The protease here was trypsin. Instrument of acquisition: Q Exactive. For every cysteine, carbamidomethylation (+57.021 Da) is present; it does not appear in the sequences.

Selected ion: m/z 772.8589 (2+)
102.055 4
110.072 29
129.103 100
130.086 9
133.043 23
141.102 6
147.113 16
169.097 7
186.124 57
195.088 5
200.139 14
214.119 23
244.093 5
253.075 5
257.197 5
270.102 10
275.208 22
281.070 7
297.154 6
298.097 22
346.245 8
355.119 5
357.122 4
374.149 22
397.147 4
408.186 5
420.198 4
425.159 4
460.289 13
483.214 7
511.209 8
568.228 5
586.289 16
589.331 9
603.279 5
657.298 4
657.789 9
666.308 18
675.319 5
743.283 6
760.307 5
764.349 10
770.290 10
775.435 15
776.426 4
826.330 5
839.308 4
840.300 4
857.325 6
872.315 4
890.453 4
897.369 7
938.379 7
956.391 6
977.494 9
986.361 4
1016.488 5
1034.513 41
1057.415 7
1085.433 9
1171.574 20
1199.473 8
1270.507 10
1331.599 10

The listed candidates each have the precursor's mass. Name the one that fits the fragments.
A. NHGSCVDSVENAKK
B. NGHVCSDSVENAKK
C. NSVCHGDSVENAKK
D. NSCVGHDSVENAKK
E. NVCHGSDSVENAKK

It's E: NVCHGSDSVENAKK. b and y ion matches: 13 for A, 15 for B, 13 for C, 13 for D and 23 for E.

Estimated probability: 0.99
Fragment matches: 129.103 (y1-H2O); 186.124 (a2); 1034.513 (y10); 110.072 (imm(H)); 133.043 (imm(C(cam))); 214.119 (b2); 275.208 (y2); 298.097 (internal CH); 374.149 (b3); 1171.574 (y11); 666.308 (y12^2); 147.113 (y1); 586.289 (y11^2); 775.435 (y7); 200.139 (internal AK); 460.289 (y4); 770.290 (b7); 270.102 (internal CH-CO); 1270.507 (b12); 764.349 (p-NH3^2); 1331.599 (y12); 130.086 (y1-NH3); 1085.433 (b10); 589.331 (y5); 977.494 (y9); 657.789 (y12-NH3^2); 346.245 (y3); 1199.473 (b11); 511.209 (b4); 938.379 (b9-H2O); 483.214 (a4); 857.325 (b8); 956.391 (b9); 195.088 (internal HG); 257.197 (y2-H2O); 244.093 (internal EN); 568.228 (b5); 355.119 (internal CHG); 357.122 (b3-NH3); 890.453 (y8); 397.147 (internal HGSD); 839.308 (b8-H2O); 657.298 (y12-H2O^2); 102.055 (imm(E)); 840.300 (b8-NH3)